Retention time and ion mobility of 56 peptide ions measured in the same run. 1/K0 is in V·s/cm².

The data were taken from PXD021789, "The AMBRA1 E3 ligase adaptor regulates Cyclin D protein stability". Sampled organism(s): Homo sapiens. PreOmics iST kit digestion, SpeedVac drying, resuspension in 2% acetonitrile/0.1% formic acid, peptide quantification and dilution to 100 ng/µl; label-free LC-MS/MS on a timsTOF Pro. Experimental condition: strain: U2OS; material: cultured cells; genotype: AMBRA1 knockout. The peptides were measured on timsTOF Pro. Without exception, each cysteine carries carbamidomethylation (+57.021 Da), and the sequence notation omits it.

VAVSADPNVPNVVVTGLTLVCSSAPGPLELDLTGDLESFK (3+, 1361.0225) RT 44.1 min; 1/K0 = 1.244
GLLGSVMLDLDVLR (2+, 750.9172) RT 37.4 min; 1/K0 = 0.983
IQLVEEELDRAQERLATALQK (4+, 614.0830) RT 28.4 min; 1/K0 = 0.895
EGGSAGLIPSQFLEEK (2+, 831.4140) RT 24.7 min; 1/K0 = 1.076
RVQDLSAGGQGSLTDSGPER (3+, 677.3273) RT 11.7 min; 1/K0 = 0.861
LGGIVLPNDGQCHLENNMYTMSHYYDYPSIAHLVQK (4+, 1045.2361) RT 29.0 min; 1/K0 = 1.153
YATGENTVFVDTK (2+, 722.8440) RT 14.6 min; 1/K0 = 0.997
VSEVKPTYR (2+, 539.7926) RT 4.8 min; 1/K0 = 0.909
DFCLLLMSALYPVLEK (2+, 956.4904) RT 43.9 min; 1/K0 = 1.146
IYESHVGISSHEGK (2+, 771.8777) RT 7.0 min; 1/K0 = 1.084
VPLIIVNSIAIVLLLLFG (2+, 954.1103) RT 47.8 min; 1/K0 = 1.201
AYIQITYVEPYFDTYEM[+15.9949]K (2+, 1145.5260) RT 29.3 min; 1/K0 = 1.260
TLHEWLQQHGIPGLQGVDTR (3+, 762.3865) RT 24.2 min; 1/K0 = 0.938
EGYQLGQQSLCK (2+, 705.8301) RT 13.3 min; 1/K0 = 0.985
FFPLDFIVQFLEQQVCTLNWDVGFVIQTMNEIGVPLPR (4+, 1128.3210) RT 47.7 min; 1/K0 = 1.068
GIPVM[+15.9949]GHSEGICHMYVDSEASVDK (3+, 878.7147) RT 17.1 min; 1/K0 = 1.005
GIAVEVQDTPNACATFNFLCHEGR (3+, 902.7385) RT 26.4 min; 1/K0 = 0.997
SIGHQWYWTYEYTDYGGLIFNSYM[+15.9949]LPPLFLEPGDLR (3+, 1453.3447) RT 41.9 min; 1/K0 = 1.232
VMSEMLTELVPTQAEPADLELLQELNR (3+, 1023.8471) RT 38.2 min; 1/K0 = 1.083
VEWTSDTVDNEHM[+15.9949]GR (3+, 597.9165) RT 10.8 min; 1/K0 = 0.885
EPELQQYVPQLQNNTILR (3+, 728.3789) RT 27.0 min; 1/K0 = 0.968
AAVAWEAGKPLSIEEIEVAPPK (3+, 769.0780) RT 25.9 min; 1/K0 = 1.046
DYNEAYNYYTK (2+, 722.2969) RT 14.3 min; 1/K0 = 0.992
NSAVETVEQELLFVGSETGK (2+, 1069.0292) RT 33.8 min; 1/K0 = 1.191
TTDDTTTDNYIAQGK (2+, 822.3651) RT 9.3 min; 1/K0 = 1.047
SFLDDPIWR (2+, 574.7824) RT 25.6 min; 1/K0 = 0.889
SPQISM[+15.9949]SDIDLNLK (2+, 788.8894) RT 20.3 min; 1/K0 = 1.065
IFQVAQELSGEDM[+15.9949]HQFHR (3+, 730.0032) RT 19.2 min; 1/K0 = 0.940
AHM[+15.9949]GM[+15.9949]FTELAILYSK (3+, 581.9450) RT 23.3 min; 1/K0 = 0.886
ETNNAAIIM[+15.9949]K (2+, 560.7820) RT 6.7 min; 1/K0 = 0.889
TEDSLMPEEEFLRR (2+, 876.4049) RT 21.4 min; 1/K0 = 1.126
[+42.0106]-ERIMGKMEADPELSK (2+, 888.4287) RT 19.8 min; 1/K0 = 1.100
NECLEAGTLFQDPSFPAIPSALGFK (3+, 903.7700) RT 36.2 min; 1/K0 = 0.987
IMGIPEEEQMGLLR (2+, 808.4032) RT 25.5 min; 1/K0 = 1.055
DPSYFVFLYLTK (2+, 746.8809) RT 36.6 min; 1/K0 = 1.022
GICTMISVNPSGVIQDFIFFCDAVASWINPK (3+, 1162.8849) RT 47.1 min; 1/K0 = 1.124
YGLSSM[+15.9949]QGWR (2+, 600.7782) RT 14.1 min; 1/K0 = 0.900
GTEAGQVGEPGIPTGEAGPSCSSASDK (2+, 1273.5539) RT 14.7 min; 1/K0 = 1.252
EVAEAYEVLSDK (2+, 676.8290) RT 17.5 min; 1/K0 = 0.968
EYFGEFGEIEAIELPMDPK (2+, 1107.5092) RT 33.7 min; 1/K0 = 1.247
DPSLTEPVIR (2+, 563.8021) RT 16.9 min; 1/K0 = 0.880
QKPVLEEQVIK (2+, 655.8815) RT 12.8 min; 1/K0 = 0.973
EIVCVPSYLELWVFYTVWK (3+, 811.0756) RT 46.9 min; 1/K0 = 1.032
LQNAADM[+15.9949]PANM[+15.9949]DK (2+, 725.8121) RT 1.1 min; 1/K0 = 0.990
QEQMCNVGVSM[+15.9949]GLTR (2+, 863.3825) RT 14.1 min; 1/K0 = 1.066
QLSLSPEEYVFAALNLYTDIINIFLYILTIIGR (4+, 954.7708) RT 47.8 min; 1/K0 = 1.141
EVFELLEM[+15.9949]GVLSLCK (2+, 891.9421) RT 35.9 min; 1/K0 = 1.090
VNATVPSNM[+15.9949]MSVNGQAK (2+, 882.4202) RT 12.7 min; 1/K0 = 1.096
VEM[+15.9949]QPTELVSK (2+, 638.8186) RT 10.7 min; 1/K0 = 0.938
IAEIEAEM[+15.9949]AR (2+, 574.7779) RT 9.6 min; 1/K0 = 0.889
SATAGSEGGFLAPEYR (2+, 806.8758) RT 17.6 min; 1/K0 = 1.044
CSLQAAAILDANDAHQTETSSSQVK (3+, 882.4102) RT 18.6 min; 1/K0 = 1.132
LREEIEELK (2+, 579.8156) RT 11.4 min; 1/K0 = 0.933
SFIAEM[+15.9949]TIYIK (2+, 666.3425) RT 21.8 min; 1/K0 = 0.975
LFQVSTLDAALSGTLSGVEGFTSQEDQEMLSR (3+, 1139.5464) RT 39.3 min; 1/K0 = 1.147
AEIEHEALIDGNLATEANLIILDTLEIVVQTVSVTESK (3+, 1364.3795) RT 47.2 min; 1/K0 = 1.261